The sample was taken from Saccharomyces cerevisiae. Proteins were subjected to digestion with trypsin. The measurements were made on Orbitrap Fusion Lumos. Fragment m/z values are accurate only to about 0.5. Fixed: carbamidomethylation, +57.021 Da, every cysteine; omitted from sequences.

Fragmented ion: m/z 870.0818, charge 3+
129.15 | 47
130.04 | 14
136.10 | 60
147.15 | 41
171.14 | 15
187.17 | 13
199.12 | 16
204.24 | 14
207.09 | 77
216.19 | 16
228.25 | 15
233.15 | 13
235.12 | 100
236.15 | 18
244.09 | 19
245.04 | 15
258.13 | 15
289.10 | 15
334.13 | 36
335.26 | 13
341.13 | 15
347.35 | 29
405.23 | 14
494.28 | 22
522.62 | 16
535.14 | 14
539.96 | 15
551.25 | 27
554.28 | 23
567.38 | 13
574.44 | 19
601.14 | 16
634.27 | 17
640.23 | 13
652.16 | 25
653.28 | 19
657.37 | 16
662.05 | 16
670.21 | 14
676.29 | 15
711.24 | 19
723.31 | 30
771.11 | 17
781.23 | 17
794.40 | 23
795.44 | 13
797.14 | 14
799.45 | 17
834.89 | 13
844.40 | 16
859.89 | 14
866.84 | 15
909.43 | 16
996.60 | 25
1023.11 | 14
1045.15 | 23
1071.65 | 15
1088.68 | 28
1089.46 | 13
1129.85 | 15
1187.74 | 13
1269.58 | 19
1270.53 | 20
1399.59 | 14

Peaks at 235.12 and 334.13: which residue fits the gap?
With a residue mass of 99.07, valine (V) matches the gap of 99.01.

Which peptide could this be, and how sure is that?
- YAVVNEDGSFKEGSESDAATGFSIK: 99%

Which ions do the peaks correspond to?
  129.15 y1-H2O
  136.10 imm(Y)
  147.15 y1
  207.09 a2
  235.12 b2
  334.13 b3
  347.35 y3
  405.23 a4
  494.28 y4
  551.25 y5
  634.27 y6-H2O
  652.16 y6
  670.21 b12++
  676.29 b6
  723.31 y7
  794.40 y8
  795.44 y8 isotope
  909.43 y9 or y18++
  996.60 y10
  1088.68 y21++
  1187.74 y23++
  1269.58 y13

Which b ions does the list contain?
b2, b3, b6 and b12.

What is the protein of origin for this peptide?
Cell wall protein CWP1 (CWP1, P28319), residues 74 to 98.

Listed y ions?
y1, y3, y4, y5, y6, y7, y8, y10, y13, y21 and y23.

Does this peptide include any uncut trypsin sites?
The sequence shows 1: after K11.